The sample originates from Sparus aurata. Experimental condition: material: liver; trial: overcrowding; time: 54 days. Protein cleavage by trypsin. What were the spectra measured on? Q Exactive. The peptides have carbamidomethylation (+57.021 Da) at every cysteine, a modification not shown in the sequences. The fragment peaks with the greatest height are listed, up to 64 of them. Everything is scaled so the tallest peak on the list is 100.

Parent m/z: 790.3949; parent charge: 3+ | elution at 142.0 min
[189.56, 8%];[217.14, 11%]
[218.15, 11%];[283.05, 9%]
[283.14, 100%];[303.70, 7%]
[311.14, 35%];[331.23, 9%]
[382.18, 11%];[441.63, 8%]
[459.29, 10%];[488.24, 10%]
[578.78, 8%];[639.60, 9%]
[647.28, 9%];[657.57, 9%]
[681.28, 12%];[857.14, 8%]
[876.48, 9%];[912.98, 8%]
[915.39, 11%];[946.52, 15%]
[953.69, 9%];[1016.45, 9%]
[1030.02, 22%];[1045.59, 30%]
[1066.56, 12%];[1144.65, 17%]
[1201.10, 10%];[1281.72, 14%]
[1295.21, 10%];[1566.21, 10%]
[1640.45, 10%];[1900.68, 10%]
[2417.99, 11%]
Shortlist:
#1 FYAYDGEELHVVASSLEQLAK | very strong
Modified residues: none | Intensity explained: 56% | Backbone bonds with an ion: 10 of 20 | Organism: Sparus aurata | Measured neutral mass: 2368.163 Da | Order not shown by the fragments: F1-Y2, D5-L9, A13-E17, A20-K21
Annotation:
y2 218.15
a2 283.14
b2 311.14
y3 331.23
b3 382.18
y4 459.29
y17²⁺ 912.98
y9 946.52
y19²⁺ 1030.02
y10 1045.59
y11 1144.65
y12 1281.72